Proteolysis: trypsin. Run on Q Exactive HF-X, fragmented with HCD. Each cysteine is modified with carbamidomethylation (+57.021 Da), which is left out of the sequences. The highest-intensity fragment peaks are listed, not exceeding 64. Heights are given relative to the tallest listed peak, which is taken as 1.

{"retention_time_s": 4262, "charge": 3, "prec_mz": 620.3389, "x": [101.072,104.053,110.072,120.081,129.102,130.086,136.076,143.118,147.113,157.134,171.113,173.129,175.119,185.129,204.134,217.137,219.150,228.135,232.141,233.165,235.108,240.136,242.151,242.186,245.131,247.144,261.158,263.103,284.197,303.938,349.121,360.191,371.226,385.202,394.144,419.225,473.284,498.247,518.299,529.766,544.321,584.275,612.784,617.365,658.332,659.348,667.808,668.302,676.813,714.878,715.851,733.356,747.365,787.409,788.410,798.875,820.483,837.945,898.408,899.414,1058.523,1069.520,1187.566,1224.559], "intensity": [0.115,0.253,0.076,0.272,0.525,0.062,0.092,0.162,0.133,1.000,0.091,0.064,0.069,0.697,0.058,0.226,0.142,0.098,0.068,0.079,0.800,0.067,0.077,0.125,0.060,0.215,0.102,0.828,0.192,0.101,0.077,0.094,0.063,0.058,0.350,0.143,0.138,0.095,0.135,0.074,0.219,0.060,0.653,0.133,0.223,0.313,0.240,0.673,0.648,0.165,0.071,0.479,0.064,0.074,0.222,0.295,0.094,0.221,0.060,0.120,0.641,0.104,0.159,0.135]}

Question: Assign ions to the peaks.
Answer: 157.134 is a2, 185.129 is b2, 1058.523 is y10, 659.348 is y6, 120.081 is immonium F, 658.332 is y12^2+, 788.410 is y14^2+, 837.945 is y15^2+, 544.321 is y5, 284.197 is b3, 714.878 is y13^2+, 1187.566 is y11, 473.284 is y4, 518.299 is int. FIKE, 101.072 is immonium Q, 787.409 is y7, 529.766 is y10^2+, 175.119 is y1, 232.141 is y2, 371.226 is int. IKE, 385.202 is y7-18^2+

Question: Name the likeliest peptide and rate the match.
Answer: AIVFIKEPSSQDALQGR (confidence 99%)